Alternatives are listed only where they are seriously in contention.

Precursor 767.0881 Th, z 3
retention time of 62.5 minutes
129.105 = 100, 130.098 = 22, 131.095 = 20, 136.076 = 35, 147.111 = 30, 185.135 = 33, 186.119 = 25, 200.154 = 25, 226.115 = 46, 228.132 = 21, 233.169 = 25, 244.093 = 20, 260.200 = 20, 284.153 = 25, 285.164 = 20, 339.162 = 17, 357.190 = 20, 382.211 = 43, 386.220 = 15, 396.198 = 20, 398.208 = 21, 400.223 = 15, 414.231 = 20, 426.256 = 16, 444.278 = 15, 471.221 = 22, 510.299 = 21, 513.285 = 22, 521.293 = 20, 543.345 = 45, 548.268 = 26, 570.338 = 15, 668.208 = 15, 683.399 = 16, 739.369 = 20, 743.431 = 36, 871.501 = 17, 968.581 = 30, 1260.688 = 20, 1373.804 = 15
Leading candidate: DGKVIENIGIYEPKAEPSVIK (prob. 90%)
Modifications: none
Chemical formula: C104H171N25O33
Mass error: -2.0 ppm
Backbone bonds with an ion: 7 of 20
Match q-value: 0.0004
Source protein: Small ribosomal subunit protein bS16 (rpsP, Q8NNX3)
Residues the ladder does not order: D1-V4, I5-I10, Y11-E12, P13-K14, A15-E16, P17-V19
Fragment matches: 136.076 -> Imm-Y, 147.111 -> y1, 260.200 -> y2, 382.211 -> b4-H2O, 400.223 -> b4, 543.345 -> y5, 739.369 -> b7-NH3, 743.431 -> y7, 968.581 -> y9, 1260.688 -> y11

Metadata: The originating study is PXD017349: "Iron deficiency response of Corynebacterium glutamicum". Sample: Corynebacterium glutamicum ATCC 13032. Cells disrupted by bead beating; soluble proteins digested in solution with trypsin; ultrafiltered through a 10 kDa filter; nanoLC-MS/MS shotgun (DDA) and SWATH-MS on a TripleTOF 6600. Recorded for this sample: strain: ATCC 13032; genotype: wild type; material: cells; medium: glucose minimal medium; time: late exponential phase; treatment: regular iron; dose: 36 µM iron. The digestion used trypsin. The spectra were recorded on TripleTOF 6600.